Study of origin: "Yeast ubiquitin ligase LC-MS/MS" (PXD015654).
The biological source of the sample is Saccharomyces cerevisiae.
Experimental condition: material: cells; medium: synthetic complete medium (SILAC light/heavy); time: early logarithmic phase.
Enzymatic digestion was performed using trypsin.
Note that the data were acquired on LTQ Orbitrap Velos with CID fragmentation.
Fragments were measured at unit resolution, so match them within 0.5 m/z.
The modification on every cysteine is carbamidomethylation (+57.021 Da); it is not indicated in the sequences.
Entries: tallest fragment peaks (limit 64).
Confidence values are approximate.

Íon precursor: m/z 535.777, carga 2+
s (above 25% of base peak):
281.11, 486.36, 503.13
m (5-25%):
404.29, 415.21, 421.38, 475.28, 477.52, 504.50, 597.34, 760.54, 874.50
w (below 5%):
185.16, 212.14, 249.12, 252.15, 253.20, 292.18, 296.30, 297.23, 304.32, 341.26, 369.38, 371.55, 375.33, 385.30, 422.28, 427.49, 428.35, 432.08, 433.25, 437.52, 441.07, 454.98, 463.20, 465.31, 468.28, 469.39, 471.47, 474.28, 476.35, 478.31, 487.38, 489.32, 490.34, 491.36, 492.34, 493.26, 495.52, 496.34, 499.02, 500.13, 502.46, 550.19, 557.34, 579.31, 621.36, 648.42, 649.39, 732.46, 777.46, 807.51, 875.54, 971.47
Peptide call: VPNYEVSEK[Label:13C(6)] [very high, 99%]
Chemical formula: C41[13C]6H73N11O17 | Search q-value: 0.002 | Protein: 26S proteasome regulatory subunit RPN7 (RPN7, Q06103) | Location: 21-29 | Order taken from the database: S7-K9
What each peak is: 369.38 -> y3, 468.28 -> y4, 474.28 -> b4, 486.36 -> y8++, 579.31 -> y5-H2O, 597.34 -> y5, 760.54 -> y6, 874.50 -> y7, 875.54 -> y7 isotope, 971.47 -> y8